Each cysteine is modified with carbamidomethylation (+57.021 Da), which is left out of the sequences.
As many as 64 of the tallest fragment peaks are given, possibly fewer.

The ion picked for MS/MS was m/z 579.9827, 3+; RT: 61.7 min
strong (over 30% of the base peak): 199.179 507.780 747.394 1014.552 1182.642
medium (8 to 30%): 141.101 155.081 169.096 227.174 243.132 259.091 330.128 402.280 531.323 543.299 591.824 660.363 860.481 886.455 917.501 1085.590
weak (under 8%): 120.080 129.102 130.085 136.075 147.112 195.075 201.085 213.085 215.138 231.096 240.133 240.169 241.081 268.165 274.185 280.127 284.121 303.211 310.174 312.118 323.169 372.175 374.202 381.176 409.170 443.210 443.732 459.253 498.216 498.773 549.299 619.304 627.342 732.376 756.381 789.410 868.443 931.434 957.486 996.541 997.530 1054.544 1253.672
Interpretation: IIEEAPAPGLSEEVRK
Confidence: 99%
Mods: none
Chemical formula: C76H128N20O26
Bonds covered: 13 of 15
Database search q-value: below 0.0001
Neutral mass: 1736.926 Da
Order not fixed by the main ion series: none
Peak annotations: [(129.102, "y1-H2O"), (130.085, "y1-NH3"), (141.101, "int(AP-CO)"), (147.112, "y1"), (155.081, "int(PG)"), (169.096, "int(AP)"), (199.179, "a2"), (201.085, "int(EA)"), (215.138, "int(IE-CO)"), (227.174, "b2"), (231.096, "int(EE-CO)"), (240.133, "int(APA)"), (241.081, "int(EE-H2O)"), (243.132, "int(IE)"), (259.091, "int(EE)"), (268.165, "int(PGL)"), (303.211, "y2"), (312.118, "int(EEA-H2O)"), (323.169, "int(PAPG)"), (330.128, "int(EEA)"), (372.175, "int(IEE)"), (374.202, "y6 2+"), (402.280, "y3"), (443.210, "int(IEEA)"), (459.253, "y8 2+"), (498.773, "y9-H2O 2+"), (507.780, "y9 2+"), (531.323, "y4"), (543.299, "y10 2+"), (591.824, "y11 2+"), (627.342, "y12 2+"), (660.363, "y5"), (747.394, "y6"), (756.381, "y14 2+"), (860.481, "y7"), (917.501, "y8"), (996.541, "y9-H2O"), (997.530, "y9-NH3"), (1014.552, "y9"), (1085.590, "y10"), (1182.642, "y11"), (1253.672, "y12")]

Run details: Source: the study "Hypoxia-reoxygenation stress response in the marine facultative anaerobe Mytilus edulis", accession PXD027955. The sample was sourced from Mytilus edulis. Recorded for this sample: material: digestive gland mitochondria; extract: phosphoprotein enrichment; treatment: normoxic control. Protease for the digest: trypsin. Measured on Q Exactive.